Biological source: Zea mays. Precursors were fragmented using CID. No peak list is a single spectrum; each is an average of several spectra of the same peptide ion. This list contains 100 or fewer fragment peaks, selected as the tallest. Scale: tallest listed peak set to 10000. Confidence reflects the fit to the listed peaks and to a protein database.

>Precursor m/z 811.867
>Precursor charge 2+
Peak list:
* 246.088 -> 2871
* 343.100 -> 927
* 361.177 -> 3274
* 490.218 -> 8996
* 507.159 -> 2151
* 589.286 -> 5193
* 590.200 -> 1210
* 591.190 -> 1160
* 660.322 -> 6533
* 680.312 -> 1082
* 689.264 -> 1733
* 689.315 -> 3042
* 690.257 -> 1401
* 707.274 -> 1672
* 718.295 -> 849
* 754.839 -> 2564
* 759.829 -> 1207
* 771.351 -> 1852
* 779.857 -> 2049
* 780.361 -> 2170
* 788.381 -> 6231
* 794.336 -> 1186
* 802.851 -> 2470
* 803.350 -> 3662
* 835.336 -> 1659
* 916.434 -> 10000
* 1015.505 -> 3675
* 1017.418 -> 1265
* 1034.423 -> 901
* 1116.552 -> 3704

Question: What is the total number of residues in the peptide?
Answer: 15 residues in total.

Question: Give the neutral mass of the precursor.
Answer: M = (m/z − 1.00728) × 2 = 1621.719 Da.

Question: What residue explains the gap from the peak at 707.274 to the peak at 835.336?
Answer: The residue mass of glutamine (Q) is 128.059, which matches the gap of 128.062.

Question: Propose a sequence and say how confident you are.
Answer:
1. NMGGM(+15.99)TVQQAVEEGR: 0.95

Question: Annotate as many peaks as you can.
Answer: 916.434 = y8 | 490.218 = y4 | 660.322 = y6 | 788.381 = y7 | 589.286 = y5 | 1116.552 = y10 | 1015.505 = y9 | 803.350 = precursor-NH3(2+) | 361.177 = y3 | 689.315 = y13(2+) | 246.088 = b2 | 754.839 = y14(2+) | 802.851 = precursor-H2O(2+) | 780.361 = precursor-CH4SO(2+)+i | 507.159 = b5 | 779.857 = precursor-CH4SO(2+) | 771.351 = y7-NH3 | 689.264 = b7-H2O | 707.274 = b7 | 835.336 = b8 | 690.257 = b7-NH3 | 590.200 = b6-H2O | 591.190 = b6-NH3 | 680.312 = y13-H2O(2+) | 343.100 = b4-NH3 | 1034.423 = b10

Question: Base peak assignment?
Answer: m/z: 916.434 | Ion: y8 | Description: the last 8 residues (QQAVEEGR), charge 1+

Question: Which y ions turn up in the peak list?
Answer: y3, y4, y5, y6, y7, y8, y9, y10, y13 and y14.

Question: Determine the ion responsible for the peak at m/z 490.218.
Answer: The peak at m/z 490.218 is y4: the last 4 residues (EEGR), charge 1+.